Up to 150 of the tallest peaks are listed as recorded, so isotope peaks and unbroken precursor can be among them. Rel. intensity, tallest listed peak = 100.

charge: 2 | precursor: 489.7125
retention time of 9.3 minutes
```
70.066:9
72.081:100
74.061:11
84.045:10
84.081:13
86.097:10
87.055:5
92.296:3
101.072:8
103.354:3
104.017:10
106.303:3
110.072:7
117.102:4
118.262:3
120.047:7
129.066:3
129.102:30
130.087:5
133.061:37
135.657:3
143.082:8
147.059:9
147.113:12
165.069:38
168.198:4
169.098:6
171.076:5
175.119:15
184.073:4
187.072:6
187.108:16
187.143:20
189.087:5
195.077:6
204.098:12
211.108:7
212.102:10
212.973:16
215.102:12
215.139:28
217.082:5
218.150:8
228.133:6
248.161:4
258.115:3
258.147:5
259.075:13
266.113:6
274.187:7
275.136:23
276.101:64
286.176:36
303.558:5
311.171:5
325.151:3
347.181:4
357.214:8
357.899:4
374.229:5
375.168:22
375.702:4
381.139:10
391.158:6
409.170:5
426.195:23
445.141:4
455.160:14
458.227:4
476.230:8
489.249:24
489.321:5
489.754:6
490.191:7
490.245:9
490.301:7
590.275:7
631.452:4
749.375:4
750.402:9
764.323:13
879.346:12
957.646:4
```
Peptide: VDC[Propionamide]NEEAK (prob. 99%)
Calculated mass: 977.4124 Da; Bonds covered: 6 of 7; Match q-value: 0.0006; Observed mass: 977.410 Da; Order not fixed by the main ion series: none
Fragment assignments: 72.08 imm V; 84.05 imm E-H2O; 84.08 imm K-NH3; 87.06 imm N; 129.10 y1-H2O; 130.09 y1-NH3; 147.11 y1; 187.11 a2; 215.10 b2; 218.15 y2; 458.23 y4-H2O; 476.23 y4; 590.28 y5; 764.32 y6; 879.35 y7

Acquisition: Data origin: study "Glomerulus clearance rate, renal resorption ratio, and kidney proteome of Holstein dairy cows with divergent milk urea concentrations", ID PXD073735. Sample: Bos taurus. Peptides were generated by digestion with trypsin. Acquisition instrument: Q Exactive HF.